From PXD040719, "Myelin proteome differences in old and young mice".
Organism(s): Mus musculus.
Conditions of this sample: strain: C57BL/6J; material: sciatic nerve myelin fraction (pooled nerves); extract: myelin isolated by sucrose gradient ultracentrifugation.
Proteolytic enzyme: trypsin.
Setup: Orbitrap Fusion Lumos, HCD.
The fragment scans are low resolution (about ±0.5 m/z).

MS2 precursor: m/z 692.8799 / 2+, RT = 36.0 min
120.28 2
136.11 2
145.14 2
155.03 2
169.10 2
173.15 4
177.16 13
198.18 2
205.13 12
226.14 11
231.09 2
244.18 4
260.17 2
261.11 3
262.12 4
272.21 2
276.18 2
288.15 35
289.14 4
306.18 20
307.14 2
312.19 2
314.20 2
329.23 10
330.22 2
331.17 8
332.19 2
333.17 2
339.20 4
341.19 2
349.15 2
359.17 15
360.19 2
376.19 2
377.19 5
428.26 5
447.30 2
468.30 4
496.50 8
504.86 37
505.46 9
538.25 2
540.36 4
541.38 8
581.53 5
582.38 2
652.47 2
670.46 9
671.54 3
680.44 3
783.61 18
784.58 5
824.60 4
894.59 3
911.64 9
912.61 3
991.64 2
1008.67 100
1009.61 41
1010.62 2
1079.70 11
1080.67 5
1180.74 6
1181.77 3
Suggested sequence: GFTAPQIELVGPR [50%]; or GFTAPQLELVGPR [50%]
Leucine and isoleucine cannot be told apart here.
Measured neutral mass: 1383.745 Da
Fragment ions for the leading candidate:
  120.28 Imm-F
  177.16 a(2)
  205.13 b(2)
  272.21 y(2)
  288.15 b(3)-H2O
  306.18 b(3)
  329.23 y(3)
  359.17 b(4)-H2O
  377.19 b(4)
  428.26 y(4)
  447.30 y(8)-H2O 2+
  504.86 y(9) 2+
  540.36 y(10) 2+
  541.38 y(5)
  652.47 y(6)-H2O
  670.46 y(6)
  671.54 y(6) 13C
  783.61 y(7)
  784.58 y(7) 13C
  894.59 y(8)-NH3
  911.64 y(8)
  912.61 y(8) 13C
  1008.67 y(9)
  1009.61 y(9) 13C
  1079.70 y(10)
  1080.67 y(10) 13C
  1180.74 y(11)
  1181.77 y(11) 13C